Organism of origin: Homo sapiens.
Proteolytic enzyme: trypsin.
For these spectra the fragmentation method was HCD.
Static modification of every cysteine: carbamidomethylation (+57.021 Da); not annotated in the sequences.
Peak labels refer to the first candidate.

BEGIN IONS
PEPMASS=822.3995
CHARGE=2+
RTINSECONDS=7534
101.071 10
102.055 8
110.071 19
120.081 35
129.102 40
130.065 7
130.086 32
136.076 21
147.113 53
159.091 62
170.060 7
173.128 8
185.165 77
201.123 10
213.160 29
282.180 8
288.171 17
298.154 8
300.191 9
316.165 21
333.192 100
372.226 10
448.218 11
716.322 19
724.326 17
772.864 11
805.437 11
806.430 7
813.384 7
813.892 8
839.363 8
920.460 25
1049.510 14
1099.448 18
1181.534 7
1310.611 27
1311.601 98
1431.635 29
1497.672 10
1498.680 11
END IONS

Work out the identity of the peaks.
147.113: y1
333.192: y2
448.218: y3
724.326: y5
839.363: y6
1181.534: y8
1431.635: y10
716.322: y10^2+
772.864: y11^2+
213.160: b2
300.191: b3
805.437: b6
920.460: b7
1049.510: b8
1311.601: b10
1497.672: b11
129.102: y1-18
130.086: y1-17
316.165: y2-17
282.180: b3-18
185.165: a2
813.384: precursor-18^2+
813.892: precursor-17^2+
173.128: int(IS-28)
201.123: int(IS)
102.055: Imm-E
120.081: Imm-F
136.076: Imm-Y
159.091: Imm-W
1498.680: b11 isotope

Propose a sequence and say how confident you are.
1) VISYWRN(+0.98)EFDWK | 99%

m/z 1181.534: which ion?
m/z 1181.534, ion y8, the last 8 residues (WRNEFDWK), charge 1+.